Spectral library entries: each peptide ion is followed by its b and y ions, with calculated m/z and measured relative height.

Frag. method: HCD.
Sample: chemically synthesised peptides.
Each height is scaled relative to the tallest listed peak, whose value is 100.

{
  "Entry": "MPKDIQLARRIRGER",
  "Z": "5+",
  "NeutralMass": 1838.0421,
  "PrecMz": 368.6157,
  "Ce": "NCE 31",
  "m_z": [494.959, 537.657, 456.616, 175.119, 418.922, 376.235, 361.183, 181.095, 315.688, 512.637, 393.738, 338.541, 472.222, 741.934, 627.879, 304.162, 563.849, 684.421, 630.368, 259.146],
  "I": [100, 93, 55, 35, 14, 7, 4, 4, 3, 3, 2, 2, 1, 1, 1, 1, 1, 1, 1, 1],
  "assignment": ["y12+++", "y13+++", "y11+++", "y1", "y10+++", "y9+++", "y3", "y3++", "y5++", "b13+++", "y6++", "y8+++", "b4", "y12++", "y10++", "y2", "y9++", "y11++", "y5", "y4++"]
}

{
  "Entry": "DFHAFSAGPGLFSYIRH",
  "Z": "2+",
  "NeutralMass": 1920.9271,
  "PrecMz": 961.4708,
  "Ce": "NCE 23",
  "m_z": [830.423, 471.199, 903.957, 883.936, 400.162, 1146.605, 618.267, 833.358, 1304.675, 1089.584, 1451.743, 705.299, 776.336, 1217.643, 312.178, 822.426, 1522.780, 675.357, 156.077, 761.894, 1100.516, 425.262, 1247.584, 1610.764, 588.325, 987.432, 1766.865, 992.531, 930.410, 1497.680],
  "I": [100, 95, 86, 82, 70, 66, 64, 49, 47, 43, 37, 34, 33, 32, 27, 23, 20, 20, 19, 16, 13, 10, 9, 9, 9, 4, 4, 3, 3, 3],
  "assignment": ["y15++", "b4", "y16++", "b16++", "b3", "y10", "b5", "b8", "y12", "y9", "y13", "b6", "b7", "y11", "y2", "y6", "y14", "y5", "y1", "y14++", "b11", "y3", "b12", "b15", "y4", "b10", "b16", "y8", "b9", "b14"]
}

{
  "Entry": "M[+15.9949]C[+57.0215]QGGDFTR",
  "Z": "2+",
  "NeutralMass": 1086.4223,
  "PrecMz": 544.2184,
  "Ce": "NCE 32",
  "m_z": [652.305, 780.363, 308.073, 423.235, 940.394, 595.283, 175.119, 436.132, 276.167, 538.262, 470.701, 493.153, 665.202, 390.685, 550.175, 269.635],
  "I": [100, 56, 33, 29, 19, 18, 12, 12, 9, 9, 4, 1, 1, 1, 1, 1],
  "assignment": ["y6", "y7", "b2", "y3", "y8", "y5", "y1", "b3", "y2", "y4", "y8++", "b4", "b6", "y7++", "b5", "y4++"]
}

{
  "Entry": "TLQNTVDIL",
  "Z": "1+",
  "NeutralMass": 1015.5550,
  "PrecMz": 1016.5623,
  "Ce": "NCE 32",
  "m_z": [558.288, 343.198, 772.384, 457.241, 215.139, 657.357, 885.468],
  "I": [100, 97, 72, 67, 58, 22, 14],
  "assignment": ["b5", "b3", "b7", "b4", "b2", "b6", "b8"]
}

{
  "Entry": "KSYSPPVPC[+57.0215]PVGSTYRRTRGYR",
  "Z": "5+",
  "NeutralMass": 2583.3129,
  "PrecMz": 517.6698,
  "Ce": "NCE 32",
  "m_z": [609.313, 523.618, 563.282, 576.962, 466.230, 784.924, 175.119, 759.404, 330.671, 282.145, 508.747, 642.336, 660.335, 491.267, 674.687, 736.397, 864.939, 686.863, 913.466, 707.037, 458.245, 395.204, 635.318, 338.182],
  "I": [100, 54, 45, 21, 19, 18, 17, 9, 8, 7, 4, 4, 4, 4, 3, 3, 2, 2, 2, 2, 2, 2, 1, 1],
  "assignment": ["y15+++", "y13+++", "b5", "y14+++", "b4", "y13++", "y1", "b7", "b6++", "b5++", "b9++", "y16+++", "b6", "y12+++", "y17+++", "y12++", "y14++", "y11++", "y15++", "y18+++", "y11+++", "y3", "b12++", "y2"]
}

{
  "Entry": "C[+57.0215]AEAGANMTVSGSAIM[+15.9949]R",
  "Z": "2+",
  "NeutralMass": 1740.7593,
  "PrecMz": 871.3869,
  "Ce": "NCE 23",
  "m_z": [737.361, 1310.619, 937.477, 1182.561, 361.118, 1068.518, 1381.656, 650.329, 836.429, 805.297, 560.213, 432.155, 1253.598, 232.075, 1005.413, 755.853, 1510.699, 674.256, 489.176, 906.344, 435.238, 506.276, 322.154, 691.332, 175.119, 593.308, 1092.445],
  "I": [100, 74, 72, 69, 58, 44, 41, 34, 33, 31, 30, 30, 28, 26, 24, 21, 17, 16, 16, 15, 14, 14, 12, 11, 10, 9, 6],
  "assignment": ["y7", "y13", "y9", "y11", "b3", "y10", "y14", "y6", "y8", "b8", "b6", "b4", "y12", "b2", "b10", "y15++", "y15", "b7", "b5", "b9", "y3", "y4", "y2", "y14++", "y1", "y5", "b11"]
}

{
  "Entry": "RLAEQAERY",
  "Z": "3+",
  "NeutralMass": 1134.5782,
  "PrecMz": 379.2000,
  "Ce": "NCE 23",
  "m_z": [538.262, 341.230, 467.225, 470.272, 182.081, 270.192, 598.331, 338.182, 666.321, 299.669, 235.640, 269.635],
  "I": [100, 89, 72, 72, 45, 39, 26, 21, 13, 8, 6, 6],
  "assignment": ["y4", "b3", "y3", "b4", "y1", "b2", "b5", "y2", "y5", "b5++", "b4++", "y4++"]
}

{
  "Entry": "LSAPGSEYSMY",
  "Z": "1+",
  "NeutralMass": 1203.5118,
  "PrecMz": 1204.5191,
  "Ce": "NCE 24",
  "m_z": [933.366, 1004.403, 1023.445, 805.373, 892.405, 642.309, 1091.435, 779.292, 513.267, 563.217, 836.313, 369.213, 426.235],
  "I": [100, 27, 20, 14, 10, 9, 1, 1, 1, 1, 1, 1, 1],
  "assignment": ["y8", "y9", "b10", "b8", "b9", "b7", "y10", "y6", "b6", "y4", "y7", "b4", "b5"]
}

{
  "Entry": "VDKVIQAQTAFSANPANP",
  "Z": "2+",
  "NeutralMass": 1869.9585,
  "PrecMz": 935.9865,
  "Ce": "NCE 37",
  "m_z": [442.266, 230.114, 398.203, 555.350, 116.071, 343.198, 1054.589, 754.446, 301.151, 683.409, 882.504, 983.552, 1473.770, 1201.658],
  "I": [100, 79, 70, 53, 53, 44, 42, 40, 38, 30, 30, 22, 22, 13],
  "assignment": ["b4", "y2", "y4", "b5", "y1", "b3", "b10", "b7", "y3", "b6", "b8", "b9", "b14", "b11"]
}